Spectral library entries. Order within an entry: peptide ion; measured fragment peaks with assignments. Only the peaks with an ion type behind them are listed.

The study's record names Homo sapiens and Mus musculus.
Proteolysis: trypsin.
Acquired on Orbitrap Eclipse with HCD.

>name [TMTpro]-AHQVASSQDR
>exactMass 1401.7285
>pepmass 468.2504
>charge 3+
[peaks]
1. 158.092 | 79 (y1-NH3)
2. 159.076 | 20 (int(AS))
3. 171.113 | 21 (int(VA))
4. 175.119 | 372 (y1)
5. 216.098 | 51 (int(SQ))
6. 244.093 | 42 (int(QD))
7. 257.159 | 155 (b2^2)
8. 266.125 | 52 (int(HQ))
9. 273.119 | 58 (y2-NH3)
10. 290.146 | 35 (y2)
11. 305.214 | 126 (cleaved tag)
12. 321.188 | 277 (b3^2)
13. 331.125 | 33 (int(SQD))
14. 348.257 | 254 (a1)
15. 370.723 | 23 (b4^2)
16. 376.252 | 999 (b1)
17. 401.178 | 36 (y3-NH3)
18. 418.157 | 26 (int(SSQD))
19. 418.204 | 31 (y3)
20. 485.316 | 250 (a2)
21. 488.210 | 41 (y4-NH3)
22. 505.236 | 86 (y4)
23. 513.310 | 581 (b2)
24. 575.242 | 25 (y5-NH3)
25. 592.268 | 232 (y5)
26. 641.369 | 32 (b3)
27. 645.295 | 50 (y6-H2O)
28. 646.280 | 30 (y6-NH3)
29. 663.305 | 538 (y6)
30. 744.363 | 27 (y7-H2O)
31. 762.373 | 274 (y7)
32. 873.405 | 87 (y8-NH3)
33. 890.431 | 73 (y8)
Estimated probability: 99%

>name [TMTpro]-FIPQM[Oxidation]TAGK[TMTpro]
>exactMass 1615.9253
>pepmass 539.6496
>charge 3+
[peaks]
1. 120.081 | 12 (F immonium)
2. 145.097 | 22 (int(TA-CO))
3. 173.092 | 11 (int(TA))
4. 198.124 | 41 (int(PQ-CO))
5. 221.095 | 12 (int(M[Oxidation]T-CO))
6. 226.119 | 215 (int(PQ))
7. 231.080 | 26 (int(M[Oxidation]T-H2O))
8. 249.090 | 24 (int(M[Oxidation]T))
9. 276.101 | 11 (int(QM[Oxidation]))
10. 305.215 | 125 (cleaved tag)
11. 331.713 | 25 (y4-H2O^2)
12. 373.154 | 54 (int(PQM[Oxidation]))
13. 424.288 | 174 (a1)
14. 451.320 | 113 (y1)
15. 452.283 | 852 (b1)
16. 469.260 | 14 (y6-H2O^2)
17. 508.342 | 433 (y2)
18. 537.372 | 145 (a2)
19. 565.367 | 999 (b2)
20. 579.379 | 205 (y3)
21. 662.418 | 21 (b3)
22. 680.426 | 127 (y4)
23. 762.483 | 29 (a4)
24. 763.465 | 39 (y5-CH4SO)
25. 790.478 | 107 (b4)
26. 827.461 | 14 (y5)
Estimated probability: 99%

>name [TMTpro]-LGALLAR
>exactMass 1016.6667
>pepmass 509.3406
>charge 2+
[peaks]
1. 158.092 | 228 (y1-NH3)
2. 175.119 | 999 (y1)
3. 229.130 | 201 (y2-NH3)
4. 242.150 | 273 (int(GAL))
5. 246.156 | 150 (y2)
6. 305.215 | 170 (cleaved tag)
7. 342.214 | 140 (y3-NH3)
8. 355.234 | 117 (int(GALL))
9. 359.240 | 101 (y3)
10. 390.304 | 81 (a1)
11. 418.299 | 191 (b1)
12. 472.324 | 51 (y4)
13. 475.321 | 257 (b2)
14. 518.362 | 113 (a3)
15. 543.362 | 54 (y5)
16. 546.357 | 838 (b3)
17. 600.383 | 257 (y6)
18. 631.446 | 108 (a4)
19. 659.441 | 855 (b4)
20. 772.524 | 203 (b5)
Estimated probability: 98%

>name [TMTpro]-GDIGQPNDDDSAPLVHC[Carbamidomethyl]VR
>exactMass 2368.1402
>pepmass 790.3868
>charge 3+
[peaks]
1. 175.119 | 188 (y1)
2. 183.149 | 164 (int(PL-CO))
3. 184.108 | 49 (int(PN-CO))
4. 211.144 | 136 (int(PL))
5. 212.103 | 184 (int(PN))
6. 230.077 | 46 (int(ND))
7. 286.142 | 95 (y4^2)
8. 298.096 | 161 (int(HC[Carbamidomethyl]))
9. 305.214 | 113 (cleaved tag)
10. 327.130 | 160 (int(PND))
11. 362.235 | 76 (b1)
12. 397.165 | 92 (int(VHC[Carbamidomethyl]))
13. 417.191 | 82 (y3-NH3)
14. 434.218 | 221 (y3)
15. 440.745 | 88 (y7^2)
16. 442.157 | 132 (int(PNDD))
17. 476.261 | 58 (y8^2)
18. 477.263 | 999 (b2)
19. 554.250 | 165 (y4-NH3)
20. 557.184 | 129 (int(PNDDD))
21. 562.352 | 91 (a3)
22. 571.277 | 464 (y4)
23. 590.347 | 465 (b3)
24. 607.302 | 75 (int(PLVHC[Carbamidomethyl]))
25. 647.368 | 494 (b4)
26. 670.345 | 306 (y5)
27. 706.369 | 48 (int(PLVHC[Carbamidomethyl]V))
28. 747.432 | 361 (a5)
29. 775.426 | 816 (b5)
30. 783.429 | 147 (y6)
31. 863.456 | 99 (y7-NH3)
32. 880.481 | 857 (y7)
33. 951.518 | 179 (y8)
34. 1038.551 | 268 (y9)
35. 1153.577 | 148 (y10)
36. 1268.604 | 111 (y11)
37. 1383.630 | 108 (y12)
38. 1497.672 | 62 (y13)
39. 1594.723 | 70 (y14)
Estimated probability: 99%

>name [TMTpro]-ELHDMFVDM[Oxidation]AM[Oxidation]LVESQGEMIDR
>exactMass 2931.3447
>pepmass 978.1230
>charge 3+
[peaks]
1. 120.081 | 42 (F immonium)
2. 158.092 | 23 (y1-NH3)
3. 175.119 | 205 (y1)
4. 219.080 | 29 (int(M[Oxidation]A))
5. 253.093 | 57 (int(HD))
6. 273.119 | 59 (y2-NH3)
7. 305.214 | 46 (cleaved tag)
8. 334.108 | 36 (int(DM[Oxidation]A))
9. 342.704 | 144 (b3^2)
10. 366.177 | 31 (int(LHD))
11. 400.217 | 999 (b4^2)
12. 406.263 | 33 (a1)
13. 434.257 | 193 (b1)
14. 465.737 | 275 (b5^2)
15. 534.270 | 28 (y4)
16. 539.272 | 131 (b6^2)
17. 547.341 | 252 (b2)
18. 646.320 | 235 (b8^2)
19. 684.399 | 77 (b3)
20. 719.837 | 82 (b9^2)
21. 720.336 | 113 (y6)
22. 755.357 | 36 (b10^2)
23. 799.426 | 172 (b4)
24. 930.467 | 62 (b5)
25. 935.426 | 144 (y8)
26. 1046.457 | 58 (y9-H2O)
27. 1049.543 | 30 (a6)
28. 1064.467 | 153 (y9)
29. 1077.534 | 77 (b6)
30. 1163.534 | 97 (y10)
31. 1176.599 | 35 (b7)
32. 1276.616 | 112 (y11)
33. 1359.657 | 76 (y12-CH4SO)
34. 1430.690 | 63 (y13-CH4SO)
Estimated probability: 99%